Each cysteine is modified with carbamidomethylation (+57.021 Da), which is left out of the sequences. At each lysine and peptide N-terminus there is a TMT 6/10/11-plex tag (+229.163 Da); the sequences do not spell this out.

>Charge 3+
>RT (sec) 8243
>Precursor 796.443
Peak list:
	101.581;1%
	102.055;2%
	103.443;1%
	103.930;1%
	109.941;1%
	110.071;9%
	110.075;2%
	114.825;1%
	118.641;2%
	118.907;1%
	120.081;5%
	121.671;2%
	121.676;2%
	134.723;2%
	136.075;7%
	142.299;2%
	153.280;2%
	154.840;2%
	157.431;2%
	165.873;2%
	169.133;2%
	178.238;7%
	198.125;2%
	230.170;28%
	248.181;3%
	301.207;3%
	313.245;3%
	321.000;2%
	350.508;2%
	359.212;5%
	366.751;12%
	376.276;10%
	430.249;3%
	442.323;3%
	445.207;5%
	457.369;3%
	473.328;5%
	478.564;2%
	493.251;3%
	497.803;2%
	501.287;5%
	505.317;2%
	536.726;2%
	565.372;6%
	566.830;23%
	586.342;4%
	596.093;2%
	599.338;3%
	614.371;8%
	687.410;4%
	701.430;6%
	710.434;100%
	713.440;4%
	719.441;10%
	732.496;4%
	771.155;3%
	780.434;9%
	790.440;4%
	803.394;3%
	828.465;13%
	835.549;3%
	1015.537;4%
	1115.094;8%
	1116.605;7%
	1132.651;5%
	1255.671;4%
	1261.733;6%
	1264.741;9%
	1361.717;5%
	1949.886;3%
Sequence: EAALVDVVNDGVEDLRSK - very high
Mods: only the fixed ones | Calculated mass: 2386.3109 Da | Matched intensity: 34% | Backbone bonds with an ion: 10 of 17 | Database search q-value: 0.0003 | Protein match: glutathione transferase (GSTP1, A0ABI7Z468) | Residues: 314-331 | Species: Felis catus | Neutral mass: 2386.307 Da | Stretches of unproven order: N9-D10, G11-D14, L15-S17
Peaks accounted for: 376.276 = y1; 732.496 = y4; 366.751 = y4 2+; 1132.651 = y8; 566.830 = y8 2+; 1361.717 = y10; 780.434 = y12 2+; 359.212 = b1; 430.249 = b2; 501.287 = b3; 614.371 = b4; 713.440 = b5; 828.465 = b6; 1255.671 = b10; 790.440 = prec-H2O 3+; 102.055 = Imm-E; 230.170 = cleaved tag

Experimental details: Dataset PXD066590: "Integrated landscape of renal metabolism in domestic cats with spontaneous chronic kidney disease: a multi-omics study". The sample comes from Felis catus. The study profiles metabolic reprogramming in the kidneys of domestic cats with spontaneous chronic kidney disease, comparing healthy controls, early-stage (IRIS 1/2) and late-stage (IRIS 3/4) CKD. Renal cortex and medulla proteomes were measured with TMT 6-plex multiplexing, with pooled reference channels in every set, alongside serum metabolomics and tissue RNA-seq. Conditions of this sample: material: kidney medulla. Digestion enzyme: trypsin. For these measurements the instrument was Orbitrap Fusion Lumos.